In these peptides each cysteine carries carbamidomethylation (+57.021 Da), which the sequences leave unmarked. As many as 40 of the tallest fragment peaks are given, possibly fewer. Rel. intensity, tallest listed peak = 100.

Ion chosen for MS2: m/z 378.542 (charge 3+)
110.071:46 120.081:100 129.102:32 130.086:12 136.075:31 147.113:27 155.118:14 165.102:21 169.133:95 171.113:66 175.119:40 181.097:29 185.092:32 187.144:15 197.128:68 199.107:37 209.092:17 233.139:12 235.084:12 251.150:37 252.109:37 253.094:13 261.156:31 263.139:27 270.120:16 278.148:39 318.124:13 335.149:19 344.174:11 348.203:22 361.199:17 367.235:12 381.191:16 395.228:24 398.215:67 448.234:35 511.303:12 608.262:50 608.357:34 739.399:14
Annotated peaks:
  147.11 y1 +K
  261.16 y2 +N
  398.22 y3 +H
  511.30 y4 +I
  608.36 y5 +P
  739.40 y6 +M
  199.11 b2 +PT
  395.23 b4 +PV
  129.10 y1-H2O
  130.09 y1-NH3
  381.19 y3-NH3
  181.10 b2-H2O
  278.15 b3-H2O
  171.11 a2
  367.24 a4
  348.20 int PIH
  110.07 H immonium
Candidates, best first:
1. PTPVMPIHNK	99%
Mods: none
Chemical formula: C51H84N14O13S
Share of listed intensity explained: 42%
Bonds covered: 7 of 9
Organism: Mus musculus
Observed mass: 1132.604 Da
Residues the ladder does not order: P1-T2, P3-V4

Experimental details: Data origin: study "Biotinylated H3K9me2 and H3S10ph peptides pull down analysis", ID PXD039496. Sample species: Mus musculus. Sample details: strain: EGFP-SSC cell line; material: spermatogonial stem cell lysate; time: 48 h differentiation co-culture; extract: biotin-streptavidin peptide pull-down, on-bead digest. The proteins underwent trypsin digestion. Which instrument? Orbitrap Fusion Lumos. Fragments with a clear isotope pattern were recalculated as singly charged ions.